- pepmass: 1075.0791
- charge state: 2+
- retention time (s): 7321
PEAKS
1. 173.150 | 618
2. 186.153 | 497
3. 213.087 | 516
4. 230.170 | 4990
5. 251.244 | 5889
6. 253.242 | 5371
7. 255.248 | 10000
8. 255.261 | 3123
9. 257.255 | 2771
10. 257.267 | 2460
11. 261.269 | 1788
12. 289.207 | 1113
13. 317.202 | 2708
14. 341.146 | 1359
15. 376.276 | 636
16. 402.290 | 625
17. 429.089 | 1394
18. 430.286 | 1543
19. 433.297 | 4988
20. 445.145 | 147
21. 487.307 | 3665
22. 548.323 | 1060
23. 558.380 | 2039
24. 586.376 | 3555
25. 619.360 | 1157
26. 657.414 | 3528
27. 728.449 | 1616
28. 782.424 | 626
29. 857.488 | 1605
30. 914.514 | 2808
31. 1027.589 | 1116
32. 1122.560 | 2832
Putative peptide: (+229.16)-SLGVAAEGLPDQYADGK(+229.16), very strong
PTMs: a TMT 6/10/11-plex tag on the N-terminus and a TMT 6/10/11-plex tag on K17
Elemental formula: C89[13C]8H155N21[15N]2O31
Monoisotopic mass: 2148.1468 Da
Mass error: -1.5 ppm
Explained intensity: 56%
Backbone bonds with an ion: 14 of 16
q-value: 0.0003
Protein match: Glycine N-methyltransferase (A0A3Q2CRK8)
Position in protein: 11-27
Observed mass: 2148.144 Da
Order not shown by the fragments: P10-Q12
Interpreted peaks: 376.28: y1 | 433.30: y2 | 548.32: y3 | 619.36: y4 | 782.42: y5 | 1122.56: y8 | 317.20: b1 | 430.29: b2 | 487.31: b3 | 586.38: b4 | 657.41: b5 | 728.45: b6 | 857.49: b7 | 914.51: b8 | 1027.59: b9 | 289.21: a1 | 402.29: a2 | 558.38: a4 | 213.09: internal PD | 341.15: internal PDQ | 230.17: intact tag

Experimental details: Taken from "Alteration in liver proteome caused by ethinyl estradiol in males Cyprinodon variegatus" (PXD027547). organism=Cyprinodon variegatus. Sample details: run type: fraction series; material: liver; sex: male; TMT mix: 5 ethinyl estradiol 100 ng/L pools and 5 solvent control (DMSO) pools; time: 7 days exposure. The protease used was trypsin. Measured on LTQ Orbitrap Elite.